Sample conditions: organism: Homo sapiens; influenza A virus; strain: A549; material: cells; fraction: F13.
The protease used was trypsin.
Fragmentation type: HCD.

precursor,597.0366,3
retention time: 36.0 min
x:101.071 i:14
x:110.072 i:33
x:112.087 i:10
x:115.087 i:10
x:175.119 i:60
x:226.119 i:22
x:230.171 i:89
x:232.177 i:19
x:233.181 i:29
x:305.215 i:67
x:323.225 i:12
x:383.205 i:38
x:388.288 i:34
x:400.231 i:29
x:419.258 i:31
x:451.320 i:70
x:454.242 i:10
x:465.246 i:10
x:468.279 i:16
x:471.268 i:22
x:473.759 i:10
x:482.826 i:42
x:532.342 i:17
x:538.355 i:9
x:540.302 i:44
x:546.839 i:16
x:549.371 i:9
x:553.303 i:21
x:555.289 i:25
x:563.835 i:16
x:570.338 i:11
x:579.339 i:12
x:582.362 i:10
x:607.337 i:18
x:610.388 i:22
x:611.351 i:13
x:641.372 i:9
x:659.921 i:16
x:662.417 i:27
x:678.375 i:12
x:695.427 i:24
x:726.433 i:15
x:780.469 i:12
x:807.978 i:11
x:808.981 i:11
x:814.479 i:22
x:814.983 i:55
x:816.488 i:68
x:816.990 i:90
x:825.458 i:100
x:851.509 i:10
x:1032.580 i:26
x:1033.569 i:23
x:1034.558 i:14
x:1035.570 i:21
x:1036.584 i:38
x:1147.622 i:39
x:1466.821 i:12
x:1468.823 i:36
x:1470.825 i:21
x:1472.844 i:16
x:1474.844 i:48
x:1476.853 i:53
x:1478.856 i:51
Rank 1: [+304.2071]-NLK[+304.2071]PSAVAPQR (prob. 0.99)
Calculated monoisotopic mass: 1788.0867 Da; Mass error: +0.7 ppm; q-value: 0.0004; Source protein: Exportin-6 (XPO6, Q96QU8); Position in protein: 764-774; Taxon: Homo sapiens; Precursor neutral mass: 1788.088 Da; Order taken from the database: P4-S5, P9-Q10
Ion assignments: immonium Q at 101.071; immonium R-NH3 at 112.087; y1 at 175.119; whole tag at 305.215; y3-NH3 at 383.205; y3 at 400.231; b1 at 419.258; y4-NH3 at 454.242; y4 at 471.268; b3²⁺ at 482.826; b2 at 532.342; y5 at 570.338; b6²⁺ at 610.388; y6 at 641.372; b7²⁺ at 659.921; y8 at 825.458